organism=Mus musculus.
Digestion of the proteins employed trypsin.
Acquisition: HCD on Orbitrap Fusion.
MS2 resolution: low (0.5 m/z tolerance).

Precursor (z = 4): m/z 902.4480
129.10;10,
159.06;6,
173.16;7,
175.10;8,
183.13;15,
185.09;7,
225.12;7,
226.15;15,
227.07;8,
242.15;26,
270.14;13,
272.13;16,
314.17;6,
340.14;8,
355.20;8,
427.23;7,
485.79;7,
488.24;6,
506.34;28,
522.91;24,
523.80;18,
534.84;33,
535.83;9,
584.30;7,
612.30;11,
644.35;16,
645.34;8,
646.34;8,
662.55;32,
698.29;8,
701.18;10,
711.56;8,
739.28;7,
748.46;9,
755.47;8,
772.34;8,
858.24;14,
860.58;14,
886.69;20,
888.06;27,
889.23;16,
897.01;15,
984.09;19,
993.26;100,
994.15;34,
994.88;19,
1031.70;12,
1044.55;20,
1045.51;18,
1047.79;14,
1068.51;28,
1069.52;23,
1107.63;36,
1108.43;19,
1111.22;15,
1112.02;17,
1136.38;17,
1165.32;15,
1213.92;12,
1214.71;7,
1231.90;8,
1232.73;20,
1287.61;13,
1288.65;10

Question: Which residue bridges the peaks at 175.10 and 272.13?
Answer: Between the peaks lies a gap of 97.03, matching proline (P), for which the residue mass is 97.05.

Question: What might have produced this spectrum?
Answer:
* LSSPELPKPWDSGDLPLDEENPNSLQELPHPR (high, 99%)

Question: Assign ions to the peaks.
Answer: 993.26 y17^2+, 662.55 y17^3+, 506.34 y4, 888.06 y15^2+, 1232.73 b11-18, 984.09 y17-18^2+, 1136.38 y30^3+, 644.35 y11^2+, 272.13 y2, 183.13 b2-18, 1165.32 y31^3+, 860.58 b16^2+, 1287.61 y11, 270.14 b3-18, 1288.65 y11 isotope, 748.46 y6, 175.10 y1, 755.47 b14^2+, 173.16 a2, 427.23 b8^2+, 314.17 b6^2+, 159.06 imm W, 488.24 y4-18

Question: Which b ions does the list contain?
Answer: b6, b8, b14 and b16.